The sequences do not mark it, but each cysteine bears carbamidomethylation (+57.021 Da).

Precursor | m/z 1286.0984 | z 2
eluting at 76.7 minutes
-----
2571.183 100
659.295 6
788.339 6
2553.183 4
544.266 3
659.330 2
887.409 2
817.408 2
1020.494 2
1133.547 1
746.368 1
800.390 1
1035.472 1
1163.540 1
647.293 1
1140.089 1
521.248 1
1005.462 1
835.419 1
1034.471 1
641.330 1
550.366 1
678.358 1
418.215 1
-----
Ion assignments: 544.266 (y5+), 659.295 (y6+), 788.339 (y7+), 887.409 (y8+), 1034.471 (y9+), 1133.547 (y10+), 835.419 (b8+), 1020.494 (b10+), 659.330 (b6-H2O+), 746.368 (b7-H2O+), 817.408 (b8-H2O+), 2571.183 (parent+), 1035.472 (y9+ 13C)
Candidate peptides: {"FTVDTISAGQGDVM[Oxidation]VFVEDPEGNK": "90%"}
Precursor error: -0.9 ppm; Matched intensity: 89%; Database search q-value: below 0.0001; Protein: Filamin B (FLNB, E1BKX7); Protein positions: 277-300; Measured neutral mass: 2570.182 Da

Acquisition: Source species: Bos taurus. Sample details: material: pool of 4 embryos; time: blastocyst. enzyme=trypsin. The experiment used timsTOF as its mass spectrometer.